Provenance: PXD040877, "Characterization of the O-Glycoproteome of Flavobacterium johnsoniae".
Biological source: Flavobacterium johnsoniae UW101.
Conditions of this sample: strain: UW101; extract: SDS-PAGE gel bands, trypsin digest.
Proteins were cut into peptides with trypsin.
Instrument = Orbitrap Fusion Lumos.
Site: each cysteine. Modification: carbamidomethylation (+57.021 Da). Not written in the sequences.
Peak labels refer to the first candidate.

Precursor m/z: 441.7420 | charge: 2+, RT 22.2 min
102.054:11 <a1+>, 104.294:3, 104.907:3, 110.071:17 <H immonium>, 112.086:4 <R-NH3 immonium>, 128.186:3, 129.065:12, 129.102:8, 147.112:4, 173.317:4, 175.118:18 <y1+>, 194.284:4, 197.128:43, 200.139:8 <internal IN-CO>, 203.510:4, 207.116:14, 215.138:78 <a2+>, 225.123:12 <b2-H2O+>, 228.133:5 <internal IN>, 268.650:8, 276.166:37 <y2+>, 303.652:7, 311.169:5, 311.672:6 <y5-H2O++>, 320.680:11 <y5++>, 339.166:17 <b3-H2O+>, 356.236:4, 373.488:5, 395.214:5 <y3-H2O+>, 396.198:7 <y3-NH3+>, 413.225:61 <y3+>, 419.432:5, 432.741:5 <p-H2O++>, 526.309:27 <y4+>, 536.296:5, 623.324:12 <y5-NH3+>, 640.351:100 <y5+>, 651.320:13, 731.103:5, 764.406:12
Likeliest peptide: EINLHTR
Confidence: 0.99
Modified residues: none | Elemental formula: C37H63N13O12 | Precursor mass error: -2.8 ppm | Matched intensity: 72% | Backbone bonds with an ion: 5 of 6 | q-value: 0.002 | Protein match: Transcriptional regulator, DeoR family (Fjoh_0673, A5FM66)